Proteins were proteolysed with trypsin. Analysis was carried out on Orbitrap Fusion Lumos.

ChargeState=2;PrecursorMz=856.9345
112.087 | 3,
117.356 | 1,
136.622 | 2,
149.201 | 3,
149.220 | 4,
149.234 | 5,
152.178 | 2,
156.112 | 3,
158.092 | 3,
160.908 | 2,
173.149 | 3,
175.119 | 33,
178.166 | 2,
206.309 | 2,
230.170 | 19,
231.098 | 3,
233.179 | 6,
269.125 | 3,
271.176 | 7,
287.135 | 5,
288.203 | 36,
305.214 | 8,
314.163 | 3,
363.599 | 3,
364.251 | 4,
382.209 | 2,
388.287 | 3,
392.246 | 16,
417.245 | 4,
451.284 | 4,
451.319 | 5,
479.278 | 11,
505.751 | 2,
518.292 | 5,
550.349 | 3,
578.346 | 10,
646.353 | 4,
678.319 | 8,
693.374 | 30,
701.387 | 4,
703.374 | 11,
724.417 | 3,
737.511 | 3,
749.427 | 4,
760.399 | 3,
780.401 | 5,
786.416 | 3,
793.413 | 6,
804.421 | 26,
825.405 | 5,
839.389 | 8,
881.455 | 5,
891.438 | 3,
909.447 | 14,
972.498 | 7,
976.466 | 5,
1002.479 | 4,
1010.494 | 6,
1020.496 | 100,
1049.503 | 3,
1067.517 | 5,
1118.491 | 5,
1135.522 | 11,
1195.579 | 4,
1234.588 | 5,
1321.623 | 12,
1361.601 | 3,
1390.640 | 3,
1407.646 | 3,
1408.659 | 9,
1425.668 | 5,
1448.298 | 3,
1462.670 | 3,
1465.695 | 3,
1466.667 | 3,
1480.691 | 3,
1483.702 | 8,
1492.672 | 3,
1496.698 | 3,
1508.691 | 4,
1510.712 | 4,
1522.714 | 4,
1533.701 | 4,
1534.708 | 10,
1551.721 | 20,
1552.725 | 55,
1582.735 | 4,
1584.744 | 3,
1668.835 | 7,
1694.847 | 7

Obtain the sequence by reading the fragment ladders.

From precursor m/z 856.9345 and charge 2+, the neutral mass comes to 1711.854 Da.

y ladder as read from the C-terminus, with water plus a proton (19.018) as the base:
y1 175.119: +156.101 = R
y2 288.203: +113.084 = L/I
y3 417.245: +129.042 = E
y4 518.292: +101.047 = T
y5 646.353: +128.061 = Q
y6 703.374: +57.021 = G
y7 804.421: +101.047 = T
y9 1020.496: +216.075 = a gap, perhaps C + L/I, or D + T, or E + S
y10 1135.522: +115.026 = D
y11 1234.588: +99.066 = V
y12 1321.623: +87.035 = S
From the last y ion up to MH+: 391.24 = S with the terminal +304.21

From the N-terminus, the b series, with one proton (1.007) as its origin:
b1 392.246: +391.239 = S with the terminal +304.21
b2 479.278: +87.032 = S
b3 578.346: +99.068 = V
b4 693.374: +115.028 = D
b5 780.401: +87.027 = S
b6 909.447: +129.046 = E
b7 1010.494: +101.047 = T
b8 1067.517: +57.023 = G
b9 1195.579: +128.062 = Q
b11 1425.668: +230.089 = a gap, perhaps E + T, or M + V
MH+ less water exceeds the last b ion by 269.18, corresponding to a gap, perhaps L/I + R

Matched peptide: (tmtpro)-SSVDSETGQTEIR. Calculated mass: 1711.855 Da. These steps cannot tell L from I.

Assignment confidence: 99%
Matched peaks: 112.087 -> immonium R-NH3; 158.092 -> y1-NH3+; 175.119 -> y1+; 231.098 -> int(ET); 269.125 -> int(TGQ-H2O); 271.176 -> y2-NH3+; 287.135 -> int(TGQ); 288.203 -> y2+; 305.214 -> whole tag; 364.251 -> a1+; 392.246 -> b1+; 417.245 -> y3+; 451.284 -> a2+; 479.278 -> b2+; 518.292 -> y4+; 550.349 -> a3+; 578.346 -> b3+; 646.353 -> y5+; 693.374 -> b4+; 703.374 -> y6+; 780.401 -> b5+; 786.416 -> y7-H2O+; 804.421 -> y7+; 881.455 -> a6+; 891.438 -> b6-H2O+; 909.447 -> b6+; 1002.479 -> y9-H2O+; 1010.494 -> b7+; 1020.496 -> y9+; 1049.503 -> b8-H2O+; 1067.517 -> b8+; 1118.491 -> y10-NH3+; 1135.522 -> y10+; 1195.579 -> b9+; 1234.588 -> y11+; 1321.623 -> y12+; 1407.646 -> b11-H2O+; 1425.668 -> b11+